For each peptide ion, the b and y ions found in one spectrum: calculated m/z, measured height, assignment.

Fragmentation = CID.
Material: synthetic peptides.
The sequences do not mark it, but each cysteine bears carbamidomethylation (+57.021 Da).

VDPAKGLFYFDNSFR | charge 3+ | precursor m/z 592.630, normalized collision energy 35
175.1190=7 <y1>, 215.1026=619 <b2>, 256.1474=1 <b5^2>, 262.1348=5 <y4^2>, 312.1554=9 <b3>, 319.6483=18 <y5^2>, 322.1874=68 <y2>, 341.2001=8 <b7^2>,
383.1925=37 <b4>, 393.1825=427 <y6^2>, 409.2194=107 <y3>, 414.7343=62 <b8^2>, 474.7141=505 <y7^2>, 496.2660=263 <b9^2>, 511.2875=32 <b5>, 523.2623=327 <y4>,
548.2484=166 <y8^2>, 569.8002=193 <b10^2>, 604.7904=4 <y9^2>, 627.3137=176 <b11^2>, 633.3011=20 <y10^2>, 638.2892=721 <y5>, 681.3930=121 <b7>, 684.3351=93 <b12^2>,
697.3486=62 <y11^2>, 727.8512=83 <b13^2>, 732.8671=95 <y12^2>, 781.3936=10000 <y13^2>, 785.3577=600 <y6>, 828.4614=316 <b8>, 838.9070=471 <y14^2>, 948.4210=124 <y7>,
991.5247=293 <b9>, 1095.4894=20 <y8>, 1138.5931=12 <b10>, 1253.6201=7 <b11>, 1265.5950=13 <y10>

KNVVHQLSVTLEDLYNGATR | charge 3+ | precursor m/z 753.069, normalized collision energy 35
221.1446=9 <b4^2>, 243.1452=189 <b2>, 276.1666=507 <y2>, 341.1694=146 <y6^2>, 342.2136=307 <b3>, 347.2037=307 <y3>, 353.7034=341 <b6^2>, 404.2252=1659 <y4>,
410.2454=510 <b7^2>, 441.2820=455 <b4>, 453.7614=742 <b8^2>, 455.2249=745 <y8^2>, 503.2956=1537 <b9^2>, 518.2681=3882 <y5>, 553.8195=2299 <b10^2>, 576.2882=348 <y10^2>,
578.3409=1132 <b5>, 610.3615=4531 <b11^2>, 674.8828=6382 <b12^2>, 676.3463=1602 <y12^2>, 681.3315=7939 <y6>, 706.3995=1024 <b6>, 732.3963=4495 <b13^2>, 776.4043=518 <y14^2>,
788.9383=10000 <b14^2>, 794.4155=2432 <y7>, 819.4835=1036 <b7>, 840.4336=515 <y15^2>, 870.4700=6611 <b15^2>, 906.5156=746 <b8>, 909.4424=5854 <y8>, 927.4915=3521 <b16^2>,
956.0021=669 <b17^2>, 958.4973=497 <y17^2>, 991.5208=2820 <b18^2>, 1005.5840=1221 <b9>, 1038.4851=4048 <y9>, 1042.0446=884 <b19^2>, 1065.0529=1091 <y19^2>, 1106.6317=529 <b10>,
1151.5691=1046 <y10>, 1219.7157=349 <b11>, 1252.6168=999 <y11>, 1348.7583=126 <b12>, 1351.6852=163 <y12>, 1438.7173=229 <y13>, 1463.7853=44 <b13>

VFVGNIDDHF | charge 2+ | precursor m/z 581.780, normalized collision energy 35
166.0863=50 <y1>, 247.1441=4685 <b2>, 303.1452=199 <y2>, 346.2125=1230 <b3>, 380.6667=57 <y6^2>, 403.2340=348 <b4>, 409.1774=5 <y7^2>, 418.1721=560 <y3>,
458.7116=3113 <y8^2>, 499.2405=677 <b9^2>, 517.2769=355 <b5>, 532.2458=1206 <y9^2>, 533.1990=2927 <y4>, 630.3610=595 <b6>, 646.2831=847 <y5>, 745.3879=333 <b7>,
760.3260=1207 <y6>, 817.3475=6333 <y7>, 860.4149=119 <b8>, 916.4159=10000 <y8>, 997.4738=144 <b9>, 1063.4844=302 <y9>

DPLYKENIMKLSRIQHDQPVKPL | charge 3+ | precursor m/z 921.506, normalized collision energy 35
277.1891=12 <y5^2>, 309.1683=152 <b5^2>, 326.1711=707 <b3>, 341.2183=61 <y6^2>, 357.2496=920 <y3>, 456.3181=72 <y4>, 467.2613=93 <y8^2>, 487.2531=22 <b8^2>,
489.2344=620 <b4>, 531.2905=46 <y9^2>, 552.7733=97 <b9^2>, 553.3708=972 <y5>, 587.8326=102 <y10^2>, 617.3293=230 <b5>, 673.3629=525 <b11^2>, 681.4294=805 <y6>,
709.3992=329 <y12^2>, 746.3719=467 <b6>, 794.9294=384 <b13^2>, 796.4564=479 <y7>, 829.9886=463 <y14^2>, 851.4714=2625 <b14^2>, 860.4149=184 <b7>, 895.5089=1215 <y15^2>,
933.5153=306 <y8>, 952.0510=77 <y16^2>, 973.4989=222 <b8>, 984.0302=5127 <b16^2>, 1041.5437=10000 <b17^2>, 1061.5739=110 <y9>, 1105.5730=2827 <b18^2>, 1137.6412=3643 <y19^2>,
1154.0994=175 <b19^2>, 1174.6578=358 <y10>, 1203.6335=4194 <b20^2>, 1219.1729=3796 <y20^2>, 1232.6344=251 <b10>, 1275.7148=404 <y21^2>, 1330.7590=41 <y11>, 1345.7184=350 <b11>,
1417.7910=48 <y12>, 1432.7505=101 <b12>, 1530.8751=13 <y13>, 1588.8516=57 <b13>, 1701.9357=63 <b14>, 1790.0105=19 <y15>, 1829.9943=33 <b15>, 1967.0531=66 <b16>

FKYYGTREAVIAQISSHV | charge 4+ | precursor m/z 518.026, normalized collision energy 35
215.1082=168 <y4^2>, 220.1206=6 <b3^2>, 255.1452=232 <y2>, 271.6503=964 <y5^2>, 276.1707=38 <b2>, 306.1607=9 <b7^3>, 330.1630=29 <b5^2>, 335.6796=817 <y6^2>,
342.1772=679 <y3>, 349.1749=36 <b8^3>, 371.1981=688 <y7^2>, 405.8767=110 <b10^3>, 427.7402=213 <y8^2>, 429.2092=4919 <y4>, 437.2456=126 <y12^3>, 439.2340=111 <b3>,
443.5714=511 <b11^3>, 467.2505=4810 <b12^3>, 470.9282=198 <y13^3>, 477.2744=201 <y9^2>, 489.9353=473 <y14^3>, 509.9367=775 <b13^3>, 512.7929=7 <y10^2>, 523.2587=26 <b8^2>,
542.2933=3381 <y5>, 544.2898=281 <y15^3>, 547.6313=119 <b14^3>, 558.7773=143 <b9^2>, 576.6420=1399 <b15^3>, 577.3142=732 <y11^2>, 602.2973=101 <b4>, 605.6527=190 <b16^3>,
608.3115=1970 <b10^2>, 641.3425=134 <y17^3>, 651.3390=2252 <b17^3>, 655.3647=234 <y12^2>, 659.3188=76 <b5>, 664.8535=4385 <b11^2>, 670.3519=1600 <y6>, 700.3721=2098 <b12^2>,
705.8886=64 <y13^2>, 734.3994=40 <y14^2>, 741.3890=319 <y7>, 760.3665=7 <b6>, 764.4014=10000 <b13^2>, 820.9434=167 <b14^2>, 854.4730=32 <y8>, 864.4594=11 <b15^2>,
897.4626=125 <y16^2>, 916.4676=18 <b7>, 953.5414=4 <y9>, 961.5101=5 <y17^2>, 1045.5101=3 <b8>, 1116.5472=4 <b9>, 1153.6212=2 <y11>, 1215.6157=3 <b10>

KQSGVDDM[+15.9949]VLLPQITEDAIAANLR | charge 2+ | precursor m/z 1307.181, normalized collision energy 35
401.2143=2 <b4>, 402.2459=66 <y3>, 473.2831=199 <y4>, 500.2827=112 <b5>, 544.3202=404 <y5>, 615.3097=735 <b6>, 650.3343=20 <b12^2>, 657.4042=167 <y6>,
706.3806=7 <y13^2>, 714.3636=59 <b13^2>, 728.4413=1698 <y7>, 730.3366=952 <b7>, 770.9056=23 <b14^2>, 819.4647=30 <y15^2>, 821.4294=3 <b15^2>, 843.4683=479 <y8>,
877.3720=123 <b8>, 942.5166=26 <y17^2>, 943.4642=60 <b17^2>, 972.5109=249 <y9>, 976.4404=314 <b9>, 1035.5248=9 <b19^2>, 1057.5436=96 <y19^2>, 1071.0433=12 <b20^2>,
1073.5586=983 <y10>, 1089.5245=688 <b10>, 1135.5885=32 <y21^2>, 1163.5834=34 <b22^2>, 1179.1045=39 <y22^2>, 1186.6426=538 <y11>, 1202.6085=3582 <b11>, 1220.1254=20 <b23^2>,
1314.7012=97 <y12>, 1411.7540=10000 <y13>, 1427.7198=123 <b13>, 1524.8380=1873 <y14>, 1540.8040=213 <b14>, 1637.9221=1063 <y15>, 1641.8517=52 <b15>, 1736.9905=259 <y16>,
1770.8943=91 <b16>, 1884.0259=744 <y17>, 1885.9211=674 <b17>, 1956.9583=38 <b18>, 1999.0529=518 <y18>

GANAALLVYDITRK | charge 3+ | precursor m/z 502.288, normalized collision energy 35
147.1128=13 <y1>, 152.1106=2 <y2^2>, 202.6344=3 <y3^2>, 243.1088=188 <b3>, 259.1765=22 <y4^2>, 314.1459=406 <b4>, 385.1830=139 <b5>, 398.2216=84 <y6^2>,
404.2616=20 <y3>, 447.7558=245 <y7^2>, 498.2671=1 <b6>, 504.2979=109 <y8^2>, 517.3456=41 <y4>, 560.8398=865 <y9^2>, 596.3585=1841 <y10^2>, 611.3511=28 <b7>,
631.8770=2406 <y11^2>, 632.3726=2406 <y5>, 688.8984=10000 <y12^2>, 710.4196=19 <b8>, 724.4170=3 <y13^2>, 795.4359=48 <y6>, 873.4828=3 <b9>, 988.5098=3 <b10>,
1101.5939=2 <b11>

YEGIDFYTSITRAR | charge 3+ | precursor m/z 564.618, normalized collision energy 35
175.1190=12 <y1>, 246.1561=13 <y2>, 252.1561=2 <y4^2>, 293.1132=753 <b2>, 308.6981=9 <y5^2>, 350.1347=135 <b3>, 352.2141=14 <y6^2>, 402.2572=2 <y3>,
402.7379=29 <y7^2>, 463.2187=96 <b4>, 484.2696=133 <y8^2>, 503.3049=11 <y4>, 557.8038=211 <y9^2>, 578.2457=31 <b5>, 615.3173=1004 <y10^2>, 671.8593=162 <y11^2>,
700.3701=10000 <y12^2>, 703.4210=13 <y6>, 725.3141=17 <b6>, 759.3672=9 <b13^2>, 764.8914=555 <y13^2>, 804.4686=4 <y7>, 888.3774=4 <b7>, 967.5320=1 <y8>,
989.4251=2 <b8>, 1076.4572=1 <b9>

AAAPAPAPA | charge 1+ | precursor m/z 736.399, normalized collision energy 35
214.1186=6 <b3>, 258.1448=56 <y3>, 311.1714=254 <b4>, 355.1976=3232 <y4>, 382.2085=905 <b5>, 426.2347=279 <y5>, 479.2613=591 <b6>, 523.2875=8794 <y6>,
550.2984=10000 <b7>, 594.3246=3115 <y7>, 647.3511=585 <b8>, 665.3617=63 <y8>

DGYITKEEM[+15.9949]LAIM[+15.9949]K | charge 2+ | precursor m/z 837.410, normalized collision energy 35
294.1482=1250 <y2>, 336.1190=1732 <b3>, 404.1978=71 <b7^2>, 407.2323=1445 <y3>, 434.2194=92 <y7^2>, 449.2031=587 <b4>, 478.2694=1368 <y4>, 542.2368=135 <b9^2>,
550.2507=917 <b5>, 562.7881=355 <y9^2>, 591.3535=974 <y5>, 598.7788=284 <b10^2>, 613.3120=977 <y10^2>, 634.2974=827 <b11^2>, 669.8540=1448 <y11^2>, 678.3457=462 <b6>,
738.3889=1511 <y6>, 751.3857=911 <y12^2>, 764.3571=1023 <b13^2>, 779.8964=10000 <y13^2>, 807.3883=2776 <b7>, 867.4315=1252 <y7>, 936.4309=1064 <b8>, 996.4741=3459 <y8>,
1083.4663=928 <b9>, 1124.5690=2070 <y9>, 1196.5504=1055 <b10>, 1225.6167=2489 <y10>, 1267.5875=2051 <b11>, 1338.7007=334 <y11>, 1380.6715=2255 <b12>, 1501.7640=13 <y12>,
1527.7069=629 <b13>